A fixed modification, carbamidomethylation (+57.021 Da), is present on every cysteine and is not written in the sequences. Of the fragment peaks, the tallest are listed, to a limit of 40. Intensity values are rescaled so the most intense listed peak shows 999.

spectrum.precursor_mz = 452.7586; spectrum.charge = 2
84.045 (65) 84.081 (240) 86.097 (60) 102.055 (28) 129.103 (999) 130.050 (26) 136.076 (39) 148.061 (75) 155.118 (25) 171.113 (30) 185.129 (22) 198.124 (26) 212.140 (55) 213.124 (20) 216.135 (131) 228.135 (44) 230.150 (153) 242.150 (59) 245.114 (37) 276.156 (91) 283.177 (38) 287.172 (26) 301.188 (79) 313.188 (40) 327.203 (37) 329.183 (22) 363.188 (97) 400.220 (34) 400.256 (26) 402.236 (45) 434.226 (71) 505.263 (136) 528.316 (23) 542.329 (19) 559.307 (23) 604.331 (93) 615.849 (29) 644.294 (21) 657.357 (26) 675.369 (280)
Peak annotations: [(148.06, "y1"), (276.16, "y2"), (363.19, "y3"), (434.23, "y4"), (505.26, "y5"), (604.33, "y6"), (675.37, "y7"), (402.24, "y8(2+)"), (230.15, "b2"), (301.19, "b3"), (400.26, "b4"), (542.33, "b6"), (130.05, "y1-H2O"), (657.36, "y7-H2O"), (329.18, "y7-H2O(2+)"), (212.14, "b2-H2O"), (213.12, "b2-NH3"), (283.18, "b3-H2O"), (242.15, "internal-AVA"), (287.17, "internal-ASK"), (313.19, "internal-AVAA"), (84.05, "imm E-H2O"), (84.08, "imm K-NH3"), (102.06, "imm E")]
Match: TKAVAASKE
Match probability: 99%
Modifications: none | Molecular formula: C38H69N11O14 | Precursor mass error: +0.1 ppm | Explained intensity: 53% | Bond coverage: 8 of 8 | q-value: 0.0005 | Measured neutral mass: 903.503 Da | Cleavage: one end was not made by the enzyme | Residues whose order the peaks leave open: none

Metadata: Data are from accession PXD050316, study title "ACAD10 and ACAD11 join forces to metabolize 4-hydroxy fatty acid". Sample species: Homo sapiens. Recorded for this sample: material: cell lysate affinity pull-down; extract: anti-HA pull-down. Digestion protease: Glu-C. The instrument was Orbitrap Fusion Lumos, and the fragmentation method was HCD.